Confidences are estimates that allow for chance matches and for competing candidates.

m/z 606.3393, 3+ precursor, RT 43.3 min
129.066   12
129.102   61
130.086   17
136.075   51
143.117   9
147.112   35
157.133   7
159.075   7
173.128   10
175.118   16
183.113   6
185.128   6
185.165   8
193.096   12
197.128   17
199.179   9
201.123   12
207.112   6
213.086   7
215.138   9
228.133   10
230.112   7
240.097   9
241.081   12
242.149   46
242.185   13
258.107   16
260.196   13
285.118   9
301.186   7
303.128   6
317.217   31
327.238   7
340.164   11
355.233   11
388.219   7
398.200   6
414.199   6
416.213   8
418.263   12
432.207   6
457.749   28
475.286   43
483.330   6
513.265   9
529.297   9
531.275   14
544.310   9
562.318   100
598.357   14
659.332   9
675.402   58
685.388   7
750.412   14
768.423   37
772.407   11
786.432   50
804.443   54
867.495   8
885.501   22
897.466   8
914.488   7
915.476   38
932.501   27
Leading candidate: GALLKDSTVQELSGTGLK
How sure: 99%
Competing matches: n/a
Mods: none | Chemical formula: C78H137N21O28 | Mass error: +1.0 ppm | Share of listed intensity explained: 75% | Cleavages seen: 16 of 17 | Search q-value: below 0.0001 | From protein: Uncharacterized protein (PTTT1_LOCUS19524, A0A8J9TKH5) | Protein positions: 133-150 | Organism: Phaeodactylum tricornutum | Observed mass: 1815.996 Da | Order taken from the database: G1-A2
Annotation: 147.112 is y1, 260.196 is y2, 317.217 is y3, 418.263 is y4, 475.286 is y5, 562.318 is y6, 675.402 is y7, 804.443 is y8, 932.501 is y9, 129.066 is b2, 242.149 is b3, 355.233 is b4, 483.330 is b5, 598.357 is b6, 685.388 is b7, 786.432 is b8, 885.501 is b9, 129.102 is y1-18, 130.086 is y1-17, 242.185 is y2-18, 201.123 is y4-17^2+, 544.310 is y6-18, 914.488 is y9-18, 915.476 is y9-17, 457.749 is y9-18^2+, 659.332 is y13-17^2+, 768.423 is b8-18, 867.495 is b9-18, 327.238 is a4, 157.133 is internal AL-28, 159.075 is internal GT, 185.128 is internal AL, 228.133 is internal VQ, 230.112 is internal QE-28, 240.097 is internal QE-18, 258.107 is internal QE, 303.128 is internal SGTG, 416.213 is internal STVQ, 432.207 is internal KDST

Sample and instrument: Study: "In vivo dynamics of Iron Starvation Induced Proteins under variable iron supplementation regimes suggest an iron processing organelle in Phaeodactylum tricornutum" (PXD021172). This sample is of Phaeodactylum tricornutum origin. Experimental condition: material: cells. Proteolytic enzyme: trypsin. The instrument was Q Exactive Plus.